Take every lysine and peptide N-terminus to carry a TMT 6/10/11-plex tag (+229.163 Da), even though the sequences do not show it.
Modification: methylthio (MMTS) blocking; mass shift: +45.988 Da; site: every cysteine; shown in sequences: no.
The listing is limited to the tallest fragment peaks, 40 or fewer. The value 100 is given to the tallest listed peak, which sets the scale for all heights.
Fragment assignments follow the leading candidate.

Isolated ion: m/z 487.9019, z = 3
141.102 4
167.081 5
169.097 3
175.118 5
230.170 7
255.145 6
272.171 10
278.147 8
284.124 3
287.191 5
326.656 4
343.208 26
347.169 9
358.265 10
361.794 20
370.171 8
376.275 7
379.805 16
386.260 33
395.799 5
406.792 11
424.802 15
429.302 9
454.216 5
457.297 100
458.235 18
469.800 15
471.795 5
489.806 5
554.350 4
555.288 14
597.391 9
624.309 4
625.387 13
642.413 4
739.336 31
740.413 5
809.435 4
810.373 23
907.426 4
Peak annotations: AP-CO internal at 141.102; AP internal at 169.097; y1 at 175.118; whole tag at 230.170; y2-NH3 at 255.145; y2 at 272.171; y5^2 at 278.147; PAD internal at 284.124; b1 at 287.191; y3 at 343.208; a2 at 358.265; y7-H3PO4^2 at 370.171; b2 at 386.260; a3 at 429.302; y9-H3PO4^2 at 454.216; b3 at 457.297; y4 at 458.235; b4 at 554.350; y5 at 555.288; a5 at 597.391; y6-H3PO4 at 624.309; b5 at 625.387; y7-H3PO4 at 739.336; b6 at 740.413; b7-H3PO4 at 809.435; y8-H3PO4 at 810.373
Peptide matches:
1) GVAPADS[Phospho]PDAPR - 99%
PTMs: phosphorylation on S7
Monoisotopic mass: 1460.6864 Da
Error: -1.7 ppm
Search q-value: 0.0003
Source protein: Ankyrin repeat and IBR domain-containing protein 1 (Ankib1, Q6ZPS6)
Position in protein: 732-743
Protein's organism: Mus musculus
Order not shown by the fragments: none

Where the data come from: Sample: Mus musculus. Sample conditions: strain: C57BL/6J; material: quadriceps muscle; extract: TiO2 phosphopeptide enrichment (acetyl-lysine flow-through); sex: female; mixed groups: young, aged, aged + Corylin, pooled reference. The enzyme used for digestion was trypsin. Mass spectrometer used: Orbitrap Fusion Lumos.